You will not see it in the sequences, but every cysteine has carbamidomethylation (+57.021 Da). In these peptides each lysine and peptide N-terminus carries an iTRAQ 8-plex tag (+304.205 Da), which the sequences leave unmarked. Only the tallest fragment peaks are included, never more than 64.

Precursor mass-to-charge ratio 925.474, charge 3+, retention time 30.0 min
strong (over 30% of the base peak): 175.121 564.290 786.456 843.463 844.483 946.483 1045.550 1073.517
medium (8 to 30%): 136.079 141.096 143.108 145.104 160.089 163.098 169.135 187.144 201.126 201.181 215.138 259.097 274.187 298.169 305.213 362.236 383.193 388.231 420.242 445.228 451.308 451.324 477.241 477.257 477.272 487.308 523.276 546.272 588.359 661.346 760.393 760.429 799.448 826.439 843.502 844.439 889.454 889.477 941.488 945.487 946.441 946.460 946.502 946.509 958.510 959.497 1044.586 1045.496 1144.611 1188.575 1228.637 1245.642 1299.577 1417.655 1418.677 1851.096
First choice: GN[Deamidated]SPVEGVVTLTQDDNGPTTVNVR, firm
PTMs: deamidation on N2
Chemical formula: C109[13C]7H192N33[15N]O44
Matched intensity: 50%
Backbone bonds with an ion: 16 of 23
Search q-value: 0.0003
Protein's organism: Arachis hypogaea
Measured neutral mass: 2773.400 Da
Marked peaks: 175.121 is y1, 187.144 is internal-TL-CO, 215.138 is internal-TL, 274.187 is y2, 305.213 is intact tag, 362.236 is b1, 383.193 is internal-PVEG, 388.231 is y3, 477.257 is b2, 487.308 is y4, 546.272 is b3-H2O, 564.290 is b3, 661.346 is b4, 760.429 is b5, 786.456 is y7, 826.439 is y8-NH3, 843.463 is y8, 889.454 is b6, 946.483 is b7, 1045.550 is b8, 1144.611 is b9, 1228.637 is b10-NH3, 1245.642 is b10

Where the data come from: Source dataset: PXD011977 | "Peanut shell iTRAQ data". Sample from Arachis hypogaea. Conditions of this sample: run type: fraction series; material: shell; extract: high-pH reversed-phase peptide fraction; itraq channels: mixed treatment conditions. Protease: trypsin. Instrument of acquisition: TripleTOF 5600.